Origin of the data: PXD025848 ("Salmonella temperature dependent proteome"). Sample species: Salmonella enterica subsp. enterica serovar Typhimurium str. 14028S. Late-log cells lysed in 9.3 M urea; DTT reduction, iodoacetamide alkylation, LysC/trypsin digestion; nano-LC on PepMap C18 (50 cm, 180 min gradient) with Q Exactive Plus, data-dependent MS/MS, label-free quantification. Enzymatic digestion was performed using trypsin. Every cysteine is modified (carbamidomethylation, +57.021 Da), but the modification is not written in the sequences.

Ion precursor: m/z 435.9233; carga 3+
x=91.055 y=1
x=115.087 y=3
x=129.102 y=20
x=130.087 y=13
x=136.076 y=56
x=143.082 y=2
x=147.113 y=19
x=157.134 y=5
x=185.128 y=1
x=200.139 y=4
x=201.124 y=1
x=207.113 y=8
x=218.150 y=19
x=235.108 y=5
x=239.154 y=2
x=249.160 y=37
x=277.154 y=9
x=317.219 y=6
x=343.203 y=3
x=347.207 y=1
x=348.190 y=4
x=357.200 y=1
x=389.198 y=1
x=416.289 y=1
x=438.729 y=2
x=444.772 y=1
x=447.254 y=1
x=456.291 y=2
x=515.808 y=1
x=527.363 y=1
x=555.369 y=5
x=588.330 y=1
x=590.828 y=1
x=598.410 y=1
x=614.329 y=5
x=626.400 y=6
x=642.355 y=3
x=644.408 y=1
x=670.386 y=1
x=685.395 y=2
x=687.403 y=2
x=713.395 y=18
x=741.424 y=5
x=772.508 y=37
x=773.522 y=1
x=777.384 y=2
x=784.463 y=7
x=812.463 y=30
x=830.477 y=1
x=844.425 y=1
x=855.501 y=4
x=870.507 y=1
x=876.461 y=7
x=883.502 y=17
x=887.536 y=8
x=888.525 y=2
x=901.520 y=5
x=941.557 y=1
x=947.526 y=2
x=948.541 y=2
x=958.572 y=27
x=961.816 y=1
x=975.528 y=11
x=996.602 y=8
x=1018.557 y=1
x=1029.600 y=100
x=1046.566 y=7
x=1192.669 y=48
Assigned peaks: 147.113 y1, 218.150 y2, 317.219 y3, 416.289 y4, 772.508 y7, 887.536 y8, 958.572 y9, 1029.600 y10, 1192.669 y11, 277.154 b2, 348.190 b3, 777.384 b7, 389.198 b7++, 129.102 y1-H2O, 130.087 y1-NH3, 200.139 y2-H2O, 201.124 y2-NH3, 870.507 y8-NH3, 941.557 y9-NH3, 588.330 y11-NH3++, 249.160 a2, 115.087 int(AA-CO), 143.082 int(AA), 207.113 int(YA-CO), 235.108 int(YA), 456.291 int(SRLV), 136.076 imm. Y
What it could be: {"LYAADSRLVVAK": "secure, 99%"}
Mods: none | Elemental formula: C59H100N16O17 | Calculated mass: 1304.7452 Da | Matched intensity: 71% | Cleavages seen: 10 of 11 | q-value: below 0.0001